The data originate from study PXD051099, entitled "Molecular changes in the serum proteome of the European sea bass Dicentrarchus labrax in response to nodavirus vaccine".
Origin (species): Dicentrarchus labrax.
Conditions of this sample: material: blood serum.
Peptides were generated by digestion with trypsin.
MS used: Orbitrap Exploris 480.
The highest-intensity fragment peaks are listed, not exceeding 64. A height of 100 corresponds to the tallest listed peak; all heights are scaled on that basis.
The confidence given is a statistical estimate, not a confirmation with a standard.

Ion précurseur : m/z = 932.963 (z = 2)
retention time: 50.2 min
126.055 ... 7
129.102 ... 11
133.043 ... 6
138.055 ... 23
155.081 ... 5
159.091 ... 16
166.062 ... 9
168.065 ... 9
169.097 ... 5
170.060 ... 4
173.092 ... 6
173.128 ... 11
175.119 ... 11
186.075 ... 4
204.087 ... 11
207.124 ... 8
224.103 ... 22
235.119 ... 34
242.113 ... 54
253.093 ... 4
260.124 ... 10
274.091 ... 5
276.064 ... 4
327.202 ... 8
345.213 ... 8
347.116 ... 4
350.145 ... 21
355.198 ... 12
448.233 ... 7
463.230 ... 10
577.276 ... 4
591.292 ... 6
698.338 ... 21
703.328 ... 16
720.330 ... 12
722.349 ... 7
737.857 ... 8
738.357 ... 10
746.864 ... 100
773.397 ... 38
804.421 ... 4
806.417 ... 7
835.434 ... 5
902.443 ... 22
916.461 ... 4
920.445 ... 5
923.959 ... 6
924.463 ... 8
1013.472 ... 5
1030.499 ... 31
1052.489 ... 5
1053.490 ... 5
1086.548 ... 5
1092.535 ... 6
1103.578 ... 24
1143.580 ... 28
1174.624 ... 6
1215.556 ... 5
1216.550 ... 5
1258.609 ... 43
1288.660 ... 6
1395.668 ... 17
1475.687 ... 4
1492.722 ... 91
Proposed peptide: ATSIPHDIQEPVEC[Carbamidomethyl]LR, secure
PTMs: carbamidomethylation on C14
Calculated monoisotopic mass: 1863.9149 Da
Explained intensity: 72%
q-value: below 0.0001
Taxon: Dicentrarchus labrax
Residues whose order the peaks leave open: A1-T2, P11-V12, C14-L15
Ions assigned: 133.04 = imm. C(cam), 155.08 = b2-H2O+, 173.09 = b2+, 175.12 = y1+, 207.12 = PH-CO internal, 235.12 = PH internal, 242.11 = b3-H2O+, 253.09 = HD internal, 260.12 = b3+, 350.15 = PHD internal, 355.20 = b4-H2O+, 448.23 = y3+, 463.23 = IPHD internal, 577.28 = y4+, 591.29 = PHDIQ internal, 698.34 = y11++, 720.33 = PHDIQE internal, 722.35 = b7+, 737.86 = y12-H2O++, 738.36 = y12-NH3++, 746.86 = y12++, 773.40 = y6+, 835.43 = b8+, 902.44 = y7+, 923.96 = prec-H2O++, 924.46 = prec-H2O++ 13C, 1013.47 = y8-NH3+, 1030.50 = y8+, 1092.54 = b10+, 1143.58 = y9+, 1258.61 = y10+, 1288.66 = b12+, 1395.67 = y11+, 1475.69 = y12-NH3+, 1492.72 = y12+